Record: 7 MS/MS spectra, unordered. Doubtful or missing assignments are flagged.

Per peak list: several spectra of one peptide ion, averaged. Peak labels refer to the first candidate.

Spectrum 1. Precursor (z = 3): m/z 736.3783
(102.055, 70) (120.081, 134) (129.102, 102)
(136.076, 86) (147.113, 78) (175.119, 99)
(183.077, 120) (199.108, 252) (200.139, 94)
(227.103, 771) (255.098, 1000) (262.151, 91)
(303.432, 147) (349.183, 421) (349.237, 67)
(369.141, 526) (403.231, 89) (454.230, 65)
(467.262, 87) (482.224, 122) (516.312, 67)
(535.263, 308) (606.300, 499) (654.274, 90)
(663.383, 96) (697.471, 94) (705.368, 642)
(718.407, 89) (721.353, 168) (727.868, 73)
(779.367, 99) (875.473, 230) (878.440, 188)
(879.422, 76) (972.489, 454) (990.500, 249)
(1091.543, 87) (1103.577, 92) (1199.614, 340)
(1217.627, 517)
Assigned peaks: 175.119 = y1, 262.151 = y2, 349.183 = y3, 535.263 = y4, 606.300 = y5, 705.368 = y6, 875.473 = y8, 1103.577 = y10, 990.500 = b10, 1217.627 = b12, 972.489 = b10-18, 1199.614 = b12-18, 102.055 = imm E, 120.081 = imm F
Best hit: LGASAFGRTENLDGIVAWSSR, probability 99%
Bonds covered: 10 of 20 | Stretches of unproven order: L1-E10, G14-I15

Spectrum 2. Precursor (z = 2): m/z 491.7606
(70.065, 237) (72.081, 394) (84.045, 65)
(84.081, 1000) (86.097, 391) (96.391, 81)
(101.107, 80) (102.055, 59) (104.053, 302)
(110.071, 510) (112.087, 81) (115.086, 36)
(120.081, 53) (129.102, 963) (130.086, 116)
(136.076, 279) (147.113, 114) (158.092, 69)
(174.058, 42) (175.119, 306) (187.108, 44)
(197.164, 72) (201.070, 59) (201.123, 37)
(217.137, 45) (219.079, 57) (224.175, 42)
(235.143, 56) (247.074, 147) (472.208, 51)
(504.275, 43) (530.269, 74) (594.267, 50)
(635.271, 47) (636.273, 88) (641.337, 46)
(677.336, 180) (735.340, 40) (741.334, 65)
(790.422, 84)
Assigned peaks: 175.119 = y1, 594.267 = y5, 741.334 = y6, 158.092 = y1-17, 530.269 = y5-64, 677.336 = y6-64, 224.175 = b2-18, 790.422 = b7-18, 101.107 = a1, 84.045 = imm Q-17, 84.081 = imm K-17, 86.097 = imm L/I, 104.053 = imm M, 112.087 = imm R-17, 120.081 = imm F
Best hit: KLFSGM(+15.99)QR, probability 90%
Bonds covered: 3 of 7 | Protein's organism: Escherichia coli | Stretches of unproven order: K1-L2, S4-Q7

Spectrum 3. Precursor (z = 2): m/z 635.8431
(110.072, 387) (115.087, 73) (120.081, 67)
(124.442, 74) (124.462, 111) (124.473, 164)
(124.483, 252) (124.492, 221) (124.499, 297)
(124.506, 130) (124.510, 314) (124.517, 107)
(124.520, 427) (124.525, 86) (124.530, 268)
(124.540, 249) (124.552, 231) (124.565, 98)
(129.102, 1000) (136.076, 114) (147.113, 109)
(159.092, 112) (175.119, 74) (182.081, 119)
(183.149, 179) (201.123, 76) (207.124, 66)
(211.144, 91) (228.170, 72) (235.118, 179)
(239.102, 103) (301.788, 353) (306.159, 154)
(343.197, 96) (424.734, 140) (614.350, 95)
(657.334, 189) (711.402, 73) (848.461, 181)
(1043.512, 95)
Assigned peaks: 182.081 = y1, 239.102 = y2, 657.334 = y6, 1043.512 = y10, 228.170 = b2, 343.197 = b3, 614.350 = b6, 711.402 = b7, 848.461 = b8, 424.734 = b8(2+), 211.144 = b2-17, 110.072 = imm H, 136.076 = imm Y
Best hit: KVDIGTPHIAGY, probability 99%
Bonds covered: 7 of 11 | Stretches of unproven order: K1-V2, I4-T6, I9-A10

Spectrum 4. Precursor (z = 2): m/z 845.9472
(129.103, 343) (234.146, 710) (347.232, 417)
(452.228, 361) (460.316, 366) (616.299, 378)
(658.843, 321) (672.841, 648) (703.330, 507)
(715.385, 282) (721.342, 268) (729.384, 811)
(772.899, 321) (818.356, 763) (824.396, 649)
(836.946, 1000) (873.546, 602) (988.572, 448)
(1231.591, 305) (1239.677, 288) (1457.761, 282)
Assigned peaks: 234.146 = y2, 347.232 = y3, 460.316 = y4, 873.546 = y8, 988.572 = y9, 1239.677 = y12, 452.228 = b5, 703.330 = b8, 818.356 = b9, 1231.591 = b13, 616.299 = b13(2+), 672.841 = b14(2+), 1457.761 = b15, 729.384 = b15(2+), 772.899 = b16(2+), 129.103 = y1-18, 836.946 = precursor-18(2+)
Best hit: LGSGHGGHN(+0.98)GLKDIISK, probability 90%
Bonds covered: 7 of 16 | Stretches of unproven order: L1-H5, G6-H8, G10-D13

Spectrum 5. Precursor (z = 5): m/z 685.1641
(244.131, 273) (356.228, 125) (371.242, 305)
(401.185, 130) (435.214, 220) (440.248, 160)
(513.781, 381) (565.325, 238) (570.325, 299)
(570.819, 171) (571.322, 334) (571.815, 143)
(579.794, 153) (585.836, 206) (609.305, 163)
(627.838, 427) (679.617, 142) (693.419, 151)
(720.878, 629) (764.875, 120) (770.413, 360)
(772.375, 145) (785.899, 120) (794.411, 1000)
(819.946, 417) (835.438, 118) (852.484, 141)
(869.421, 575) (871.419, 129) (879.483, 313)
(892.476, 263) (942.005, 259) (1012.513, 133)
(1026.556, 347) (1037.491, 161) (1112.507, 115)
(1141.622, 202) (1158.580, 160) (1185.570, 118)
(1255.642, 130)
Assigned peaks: 371.242 = y3, 565.325 = y5, 693.419 = y6, 879.483 = y8, 440.248 = y8(2+), 1026.556 = y9, 513.781 = y9(2+), 570.325 = y10(2+), 627.838 = y11(2+), 720.878 = y12(2+), 770.413 = y13(2+), 819.946 = y14(2+), 356.228 = b3, 794.411 = b14(2+), 892.476 = b16(2+), 942.005 = b17(2+), 785.899 = b14-17(2+), 401.185 = internal VWD, 570.819 = y10(2+) iso1
Best hit: LKNIGVNDWQPHANPVVVWDIFGEKGHPVR, probability 90%
Bonds covered: 12 of 29 | Protein's organism: Escherichia coli | Stretches of unproven order: L1-N3, I4-N14, P15-V16, G23-E24, G26-H27, P28-R30

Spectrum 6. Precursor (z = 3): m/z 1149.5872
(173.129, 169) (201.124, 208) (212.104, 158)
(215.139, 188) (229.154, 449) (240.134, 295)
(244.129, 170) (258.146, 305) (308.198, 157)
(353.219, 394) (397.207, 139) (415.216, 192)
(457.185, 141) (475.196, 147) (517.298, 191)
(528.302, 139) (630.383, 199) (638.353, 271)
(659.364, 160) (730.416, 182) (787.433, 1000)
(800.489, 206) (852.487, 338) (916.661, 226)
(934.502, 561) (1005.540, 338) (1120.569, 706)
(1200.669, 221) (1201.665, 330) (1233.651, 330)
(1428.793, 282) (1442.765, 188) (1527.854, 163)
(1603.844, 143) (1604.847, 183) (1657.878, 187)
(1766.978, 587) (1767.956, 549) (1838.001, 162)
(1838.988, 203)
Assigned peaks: 517.298 = y5, 630.383 = y6, 800.489 = y8, 1767.956 = y18, 1838.988 = y19, 229.154 = y2-17
Best hit: LKAKGM(+15.99)NTAVGDEGGYAPN(+0.98)LGSNAEALAVIAEAVK, probability 35% / LKAKGM(+15.99)N(+0.98)TAVGDEGGYAPNLGSNAEALAVIAEAVK, probability 25%
The doubt is over which residue is modified.

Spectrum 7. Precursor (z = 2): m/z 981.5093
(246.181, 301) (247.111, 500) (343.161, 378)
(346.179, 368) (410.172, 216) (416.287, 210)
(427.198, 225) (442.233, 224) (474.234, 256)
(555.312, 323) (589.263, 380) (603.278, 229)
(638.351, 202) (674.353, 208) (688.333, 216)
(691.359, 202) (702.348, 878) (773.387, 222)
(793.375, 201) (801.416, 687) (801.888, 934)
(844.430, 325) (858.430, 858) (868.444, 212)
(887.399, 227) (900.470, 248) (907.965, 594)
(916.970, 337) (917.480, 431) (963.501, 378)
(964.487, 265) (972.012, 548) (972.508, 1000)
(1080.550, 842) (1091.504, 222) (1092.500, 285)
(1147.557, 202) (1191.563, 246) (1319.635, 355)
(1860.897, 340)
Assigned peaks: 246.181 = y2, 416.287 = y4, 887.399 = b8, 1147.557 = b10, 793.375 = b15-18(2+), 972.508 = precursor-18(2+)
Best hit: KPGMDRSDLFN(+0.98)VNAGIVK, probability 55% / KPGMDRSDLFNVN(+0.98)AGIVK, probability 35%
The doubt is over which residue is modified.
Protein's organism: Escherichia coli

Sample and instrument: Material from Escherichia coli was analysed. Fragmentation mode: HCD.